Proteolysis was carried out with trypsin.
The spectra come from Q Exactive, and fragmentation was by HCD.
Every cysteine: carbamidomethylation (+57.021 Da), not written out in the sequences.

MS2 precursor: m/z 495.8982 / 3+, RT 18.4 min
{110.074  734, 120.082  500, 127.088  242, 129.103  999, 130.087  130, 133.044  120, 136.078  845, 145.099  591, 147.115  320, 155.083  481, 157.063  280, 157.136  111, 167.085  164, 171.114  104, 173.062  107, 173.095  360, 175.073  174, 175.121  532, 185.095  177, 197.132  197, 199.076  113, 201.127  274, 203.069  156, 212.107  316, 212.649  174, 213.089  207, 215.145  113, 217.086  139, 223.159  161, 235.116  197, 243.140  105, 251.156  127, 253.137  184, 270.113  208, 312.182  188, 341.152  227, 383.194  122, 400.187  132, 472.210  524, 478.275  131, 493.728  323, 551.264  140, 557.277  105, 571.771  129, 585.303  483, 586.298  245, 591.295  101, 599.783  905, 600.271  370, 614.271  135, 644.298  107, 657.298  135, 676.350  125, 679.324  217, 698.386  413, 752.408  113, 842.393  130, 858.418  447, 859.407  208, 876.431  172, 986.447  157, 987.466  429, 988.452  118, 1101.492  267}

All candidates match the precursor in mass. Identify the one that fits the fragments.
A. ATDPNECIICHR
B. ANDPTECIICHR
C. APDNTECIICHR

Choose A, ATDPNECIICHR. Totals of matched b and y ions: 11 for A, 7 for B and 7 for C.

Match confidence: very strong, 99%
What each peak is:
110.074 Imm-H
133.044 Imm-C(cam)
145.099 a2
155.083 b2-18
173.095 b2
175.121 y1
270.113 b3-18
312.182 y2
341.152 internal PNE
472.210 y3
551.264 y8^2+
585.303 y4
599.783 y9^2+
614.271 internal PNECI
657.298 y10^2+
698.386 y5
858.418 y6
987.466 y7
1101.492 y8